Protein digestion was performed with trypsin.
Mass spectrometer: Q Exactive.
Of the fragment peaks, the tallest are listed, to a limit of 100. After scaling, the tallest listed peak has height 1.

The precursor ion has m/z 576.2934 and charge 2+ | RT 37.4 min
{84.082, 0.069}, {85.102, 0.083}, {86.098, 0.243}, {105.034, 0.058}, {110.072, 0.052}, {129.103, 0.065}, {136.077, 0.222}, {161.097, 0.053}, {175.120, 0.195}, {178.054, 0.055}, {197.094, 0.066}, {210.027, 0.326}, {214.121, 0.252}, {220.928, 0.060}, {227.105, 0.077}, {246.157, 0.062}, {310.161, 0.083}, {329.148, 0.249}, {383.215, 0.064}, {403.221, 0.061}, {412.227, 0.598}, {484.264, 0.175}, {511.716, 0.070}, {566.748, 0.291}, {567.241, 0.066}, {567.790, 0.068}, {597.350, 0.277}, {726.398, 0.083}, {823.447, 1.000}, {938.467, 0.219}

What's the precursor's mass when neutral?
Neutral mass: 1150.572 Da; formula: (m/z − 1.00728) × 2.

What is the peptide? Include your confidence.
VNDPELTHAR
Certainty: very strong

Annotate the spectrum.
86.098: L/I immonium, 110.072: H immonium, 175.120: y1+, 197.094: b2-NH3+, 214.121: b2+, 227.105: internal-PE, 246.157: y2+, 329.148: b3+, 383.215: y3+, 403.221: y7-H2O++, 412.227: y7++, 484.264: y4+, 567.790: p-NH3++, 597.350: y5+, 726.398: y6+, 823.447: y7+, 938.467: y8+